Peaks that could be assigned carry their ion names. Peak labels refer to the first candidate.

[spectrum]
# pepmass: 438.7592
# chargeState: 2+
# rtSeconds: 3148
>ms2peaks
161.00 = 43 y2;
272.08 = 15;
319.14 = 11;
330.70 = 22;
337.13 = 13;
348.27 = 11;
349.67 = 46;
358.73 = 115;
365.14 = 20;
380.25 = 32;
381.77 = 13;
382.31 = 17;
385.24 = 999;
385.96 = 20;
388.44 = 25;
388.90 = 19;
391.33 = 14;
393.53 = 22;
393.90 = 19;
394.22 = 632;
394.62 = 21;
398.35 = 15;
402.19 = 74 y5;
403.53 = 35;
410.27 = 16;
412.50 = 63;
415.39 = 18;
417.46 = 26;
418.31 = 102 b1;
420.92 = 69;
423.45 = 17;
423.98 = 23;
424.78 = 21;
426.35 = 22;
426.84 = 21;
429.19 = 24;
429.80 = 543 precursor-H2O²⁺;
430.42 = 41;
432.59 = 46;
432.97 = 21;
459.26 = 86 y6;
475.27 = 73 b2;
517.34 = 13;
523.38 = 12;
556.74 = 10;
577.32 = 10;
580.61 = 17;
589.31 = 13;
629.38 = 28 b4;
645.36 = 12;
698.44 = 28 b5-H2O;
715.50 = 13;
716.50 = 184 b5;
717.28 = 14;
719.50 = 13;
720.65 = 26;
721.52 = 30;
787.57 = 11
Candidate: [TMTpro]-LGPGSAA (confidence 99%)
PTMs: a TMTpro tag on the N-terminus
Formula: C32[13C]7H66N8[15N]2O12
Cleavages seen: 4 of 6
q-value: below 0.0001
Taxon: Streptomyces formicae

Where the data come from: Species: Streptomyces formicae. Sample details: material: whole-cell biomass; medium: SFM agar; time: 5 days growth. Proteolysis was carried out with trypsin. Instrument: Orbitrap Eclipse, CID. Low-resolution MS/MS; allow 0.5 m/z on fragment masses.